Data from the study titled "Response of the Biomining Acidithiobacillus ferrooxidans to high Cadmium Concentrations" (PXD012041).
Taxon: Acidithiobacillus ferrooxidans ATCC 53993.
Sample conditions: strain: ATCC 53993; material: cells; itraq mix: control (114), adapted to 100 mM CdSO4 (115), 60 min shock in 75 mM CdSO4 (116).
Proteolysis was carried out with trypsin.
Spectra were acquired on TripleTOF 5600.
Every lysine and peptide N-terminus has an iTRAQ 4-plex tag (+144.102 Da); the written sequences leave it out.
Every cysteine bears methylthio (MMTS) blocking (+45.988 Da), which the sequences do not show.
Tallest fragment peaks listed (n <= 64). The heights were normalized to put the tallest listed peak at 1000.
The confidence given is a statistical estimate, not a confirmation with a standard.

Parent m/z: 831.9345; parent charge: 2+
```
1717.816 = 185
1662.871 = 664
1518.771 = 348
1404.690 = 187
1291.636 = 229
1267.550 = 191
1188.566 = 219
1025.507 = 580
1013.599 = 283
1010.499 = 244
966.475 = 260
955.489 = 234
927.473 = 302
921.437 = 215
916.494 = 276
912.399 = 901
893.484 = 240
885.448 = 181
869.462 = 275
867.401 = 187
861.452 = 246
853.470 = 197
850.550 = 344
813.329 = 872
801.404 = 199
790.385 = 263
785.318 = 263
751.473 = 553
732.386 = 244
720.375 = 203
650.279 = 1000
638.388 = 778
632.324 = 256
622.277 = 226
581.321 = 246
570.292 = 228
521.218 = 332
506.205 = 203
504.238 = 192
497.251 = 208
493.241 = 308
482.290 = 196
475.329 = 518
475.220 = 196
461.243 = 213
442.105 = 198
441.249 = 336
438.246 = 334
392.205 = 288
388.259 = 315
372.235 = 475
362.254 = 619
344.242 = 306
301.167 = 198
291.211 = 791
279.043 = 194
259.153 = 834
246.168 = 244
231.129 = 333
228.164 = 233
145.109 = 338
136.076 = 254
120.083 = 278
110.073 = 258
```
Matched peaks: y_1 +K 291.211; y_2 +A 362.254; y_3 +L 475.329; y_4 +Y 638.388; y_5 +I 751.473; y_6 +V 850.550; y_7 +Y 1013.599; y_9 +CE 1291.636; b_1 +N 259.153; b_2 +I 372.235; b_3 +C 521.218; b_4 +E 650.279; b_5 +Y 813.329; b_6 +V 912.399; b_7 +I 1025.507; b_8 +Y 1188.566; a_2 344.242; a_3 493.241; a_4 622.277; prec 1662.871; int CE 279.043; int CEY 442.105; imm. Y 136.076; whole tag 145.109
Top candidate: NICEYVIYLAK, firm
Modified residues: only the fixed ones
Formula: C71[13C]6H123N15[15N]2O19S2
Error: -13.2 ppm
Share of listed intensity explained: 55%
Cleavages seen: 10 of 10
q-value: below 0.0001
Precursor neutral mass: 1661.854 Da